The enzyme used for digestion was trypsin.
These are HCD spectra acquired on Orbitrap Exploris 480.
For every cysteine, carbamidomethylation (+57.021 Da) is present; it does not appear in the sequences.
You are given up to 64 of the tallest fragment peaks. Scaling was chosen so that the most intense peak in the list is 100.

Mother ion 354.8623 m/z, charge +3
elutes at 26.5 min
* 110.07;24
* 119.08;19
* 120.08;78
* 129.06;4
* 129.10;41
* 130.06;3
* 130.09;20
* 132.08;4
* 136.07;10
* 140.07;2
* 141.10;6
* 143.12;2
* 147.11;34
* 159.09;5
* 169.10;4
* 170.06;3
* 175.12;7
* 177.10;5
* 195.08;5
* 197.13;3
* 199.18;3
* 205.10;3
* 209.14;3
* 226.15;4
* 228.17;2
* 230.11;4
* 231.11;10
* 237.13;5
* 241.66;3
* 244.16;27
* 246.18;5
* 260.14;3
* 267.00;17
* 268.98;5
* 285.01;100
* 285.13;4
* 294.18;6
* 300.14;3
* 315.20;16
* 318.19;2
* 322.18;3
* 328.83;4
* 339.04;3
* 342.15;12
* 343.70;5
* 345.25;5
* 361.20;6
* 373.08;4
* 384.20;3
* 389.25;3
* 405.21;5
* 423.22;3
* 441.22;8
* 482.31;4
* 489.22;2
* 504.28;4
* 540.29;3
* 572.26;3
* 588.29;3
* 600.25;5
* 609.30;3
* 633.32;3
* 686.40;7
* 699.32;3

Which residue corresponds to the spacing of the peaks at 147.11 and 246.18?
Measured gap 99.07 versus residue mass 99.07: a match to valine (V).

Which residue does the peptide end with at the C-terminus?
Lysine (K)

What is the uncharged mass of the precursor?
Neutral mass = 3 × (m/z − 1.00728) = 1061.565 Da.

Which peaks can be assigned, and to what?
147.11 (y1) | 246.18 (y2) | 345.25 (y3) | 482.31 (y4) | 241.66 (y4 2+) | 686.40 (y6) | 343.70 (y6 2+) | 230.11 (b2) | 129.10 (y1-H2O) | 130.09 (y1-NH3) | 228.17 (y2-H2O) | 342.15 (GFH internal) | 384.20 (FHV internal) | 441.22 (GFHV internal) | 489.22 (FGFH internal) | 110.07 (immonium H) | 120.08 (immonium F)

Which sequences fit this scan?
#1 TQFGFHVVK: confident

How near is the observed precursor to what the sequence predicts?
The calculated m/z equals 354.8625; accordingly, the error equals -0.7 ppm.

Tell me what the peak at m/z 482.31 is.
The peak at m/z 482.31 is the ion y4, which here means the last 4 residues (HVVK), charge 1+.

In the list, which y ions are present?
y1, y2, y3, y4 and y6.